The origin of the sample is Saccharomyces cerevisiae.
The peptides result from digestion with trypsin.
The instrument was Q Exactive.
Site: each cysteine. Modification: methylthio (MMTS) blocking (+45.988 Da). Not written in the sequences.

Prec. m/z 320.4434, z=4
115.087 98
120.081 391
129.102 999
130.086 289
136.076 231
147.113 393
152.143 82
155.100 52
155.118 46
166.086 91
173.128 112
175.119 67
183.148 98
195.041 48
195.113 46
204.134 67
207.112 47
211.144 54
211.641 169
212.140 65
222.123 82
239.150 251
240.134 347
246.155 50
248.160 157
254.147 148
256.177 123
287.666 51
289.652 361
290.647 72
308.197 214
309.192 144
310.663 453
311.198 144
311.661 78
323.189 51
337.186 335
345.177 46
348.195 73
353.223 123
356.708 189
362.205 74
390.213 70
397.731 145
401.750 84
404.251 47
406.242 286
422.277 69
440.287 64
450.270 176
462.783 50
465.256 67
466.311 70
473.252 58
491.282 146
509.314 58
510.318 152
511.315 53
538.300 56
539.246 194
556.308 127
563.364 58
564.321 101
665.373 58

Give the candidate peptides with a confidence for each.
EKPLVRPPNTK - 99%

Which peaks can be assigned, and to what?
129.102: y1-H2O | 147.113: y1 | 240.134: b2-H2O | 337.186: b3-H2O | 130.086: y1-NH3 | 406.242: y7(2+) | 356.708: y6(2+) | 450.270: b4-H2O | 248.160: y2 | 397.731: y7-NH3(2+) | 556.308: y5 | 353.223: b6-H2O(2+) | 401.750: b7-H2O(2+) | 362.205: y3 | 348.195: y6-NH3(2+) | 466.311: internal-PLVR | 465.256: internal-RPPN | 563.364: internal-PLVRP | 538.300: y5-H2O | 511.315: y9(2+) | 462.783: y8(2+) | 345.177: y3-NH3